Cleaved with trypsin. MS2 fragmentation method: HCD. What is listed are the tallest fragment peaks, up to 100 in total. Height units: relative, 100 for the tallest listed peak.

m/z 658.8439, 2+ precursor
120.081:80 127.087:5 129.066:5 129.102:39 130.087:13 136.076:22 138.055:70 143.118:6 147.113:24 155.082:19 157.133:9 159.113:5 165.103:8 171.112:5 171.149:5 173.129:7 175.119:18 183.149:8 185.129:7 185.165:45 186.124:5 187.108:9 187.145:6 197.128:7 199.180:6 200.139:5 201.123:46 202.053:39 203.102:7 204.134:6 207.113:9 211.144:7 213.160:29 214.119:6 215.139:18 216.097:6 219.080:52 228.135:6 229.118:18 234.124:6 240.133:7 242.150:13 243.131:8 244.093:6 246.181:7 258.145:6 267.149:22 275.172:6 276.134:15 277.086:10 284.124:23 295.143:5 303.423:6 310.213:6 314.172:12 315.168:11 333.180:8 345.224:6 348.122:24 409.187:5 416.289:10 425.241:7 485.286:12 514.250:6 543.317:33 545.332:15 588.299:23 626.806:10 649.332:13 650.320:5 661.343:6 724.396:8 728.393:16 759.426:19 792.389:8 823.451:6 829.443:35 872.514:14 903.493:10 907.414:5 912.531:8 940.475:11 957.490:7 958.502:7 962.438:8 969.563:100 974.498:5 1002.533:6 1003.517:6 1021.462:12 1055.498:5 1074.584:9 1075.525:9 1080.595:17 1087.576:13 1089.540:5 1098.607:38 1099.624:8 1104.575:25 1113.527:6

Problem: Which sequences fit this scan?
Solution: {"AM(ox)EPLVDEGLVK": "confident"}

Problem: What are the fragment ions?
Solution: y1-H2O (129.102) | y1-NH3 (130.087) | y1 (147.113) | b2-CH4SO (155.082) | b2 (219.080) | y2 (246.181) | b3-CH4SO (284.124) | int(PLV) (310.213) | b3 (348.122) | y4 (416.289) | int(PLVD) (425.241) | y9²⁺ (485.286) | y5 (545.332) | precursor-NH3²⁺ (650.320) | y7 (759.426) | y8 (872.514) | y9 (969.563) | y10-H2O (1080.595) | y10 (1098.607)
Probable second peptide in the scan: LVFQTGQPIEGK, 2+, precursor 658.87. Ions: y2 (204.134) | b2 (213.160) | y3 (333.180) | y5 (543.317) | y7 (728.393) | y8 (829.443) | y10 (1104.575)